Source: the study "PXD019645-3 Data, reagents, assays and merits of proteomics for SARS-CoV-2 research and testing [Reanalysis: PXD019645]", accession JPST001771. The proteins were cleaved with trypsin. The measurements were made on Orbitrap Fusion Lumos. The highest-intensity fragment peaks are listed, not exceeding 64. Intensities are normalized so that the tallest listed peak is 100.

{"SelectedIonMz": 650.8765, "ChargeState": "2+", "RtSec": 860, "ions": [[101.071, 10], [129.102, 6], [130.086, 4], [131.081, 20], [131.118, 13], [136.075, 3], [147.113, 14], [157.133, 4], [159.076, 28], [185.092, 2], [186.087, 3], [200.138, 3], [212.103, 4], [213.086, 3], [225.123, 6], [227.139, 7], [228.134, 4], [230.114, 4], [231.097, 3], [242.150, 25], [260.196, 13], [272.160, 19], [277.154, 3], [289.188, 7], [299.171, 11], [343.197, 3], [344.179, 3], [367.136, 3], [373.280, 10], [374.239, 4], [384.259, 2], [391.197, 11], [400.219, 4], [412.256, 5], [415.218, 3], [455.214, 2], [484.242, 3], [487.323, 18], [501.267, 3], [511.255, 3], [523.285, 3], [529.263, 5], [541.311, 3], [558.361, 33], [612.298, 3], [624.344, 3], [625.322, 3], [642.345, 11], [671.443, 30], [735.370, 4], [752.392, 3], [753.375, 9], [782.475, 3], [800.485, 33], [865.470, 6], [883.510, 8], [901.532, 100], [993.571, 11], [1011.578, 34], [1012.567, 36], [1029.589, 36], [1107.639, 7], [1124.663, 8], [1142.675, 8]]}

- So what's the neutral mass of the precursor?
  Neutral mass = 2 × (m/z − 1.00728) = 1299.738 Da.

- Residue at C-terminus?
  Lysine, K.

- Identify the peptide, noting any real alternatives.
  #1 SALQTEIANLLK, near certain

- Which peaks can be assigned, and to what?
  101.07 Q immonium; 129.10 y1-H2O; 130.09 y1-NH3; 131.08 a2; 147.11 y1; 159.08 b2; 186.09 int AN; 200.14 int NL-CO; 212.10 int QT-H2O; 213.09 int TE-H2O; 228.13 int NL; 230.11 int QT; 231.10 int TE; 242.15 int LQ; 260.20 y2; 272.16 b3; 299.17 int IAN; 343.20 int LQT; 344.18 int TEI; 373.28 y3; 400.22 b4; 412.26 int IANL; 415.22 int TEIA; 484.24 b5-NH3; 487.32 y4; 501.27 b5; 558.36 y5; 612.30 b6-H2O; 671.44 y6; 782.48 y7-H2O; 800.49 y7; 901.53 y8; 1011.58 y9-H2O; 1012.57 y9-NH3; 1029.59 y9; 1124.66 y10-H2O; 1142.68 y10

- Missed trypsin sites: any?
  Missed sites: 0.